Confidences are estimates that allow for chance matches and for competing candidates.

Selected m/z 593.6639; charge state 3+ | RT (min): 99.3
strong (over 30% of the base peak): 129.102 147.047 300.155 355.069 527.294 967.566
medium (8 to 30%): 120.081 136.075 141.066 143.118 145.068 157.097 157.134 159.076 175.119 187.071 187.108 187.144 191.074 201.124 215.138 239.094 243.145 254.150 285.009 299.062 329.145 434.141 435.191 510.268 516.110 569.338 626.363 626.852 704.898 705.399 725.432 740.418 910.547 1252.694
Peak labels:
y1 +R: 175.119
y5: 527.294
y6 +V: 626.363
y7 +V: 725.432
y9 +GK: 910.547
y10 +G: 967.566
y12++ +GI: 569.338
y15++ +GVD: 704.898
y16++ +A: 740.418
b2 +AD: 187.071
b3 +L: 300.155
b14: 1252.694
b14++: 626.852
y5-NH3: 510.268
a2: 159.076
internal GV-CO: 129.102
internal GV: 157.097
internal GGK: 243.145
internal VPG: 254.150
internal GVDG: 329.145
y15++ 13C: 705.399
Match: ADLAGVDGIGGKVVPGPTR, probability 0.99
Molecular formula: C77H131N23O25
Precursor mass error: +0.7 ppm
Observed mass: 1777.970 Da
Stretches of unproven order: A1-D2, G5-D7, G8-I9, G11-K12, P15-T18

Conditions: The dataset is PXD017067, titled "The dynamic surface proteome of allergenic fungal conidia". Experimental condition: strain: CEA10; material: resting conidia. Digestion protease: trypsin. The instrument in this experiment was Q Exactive.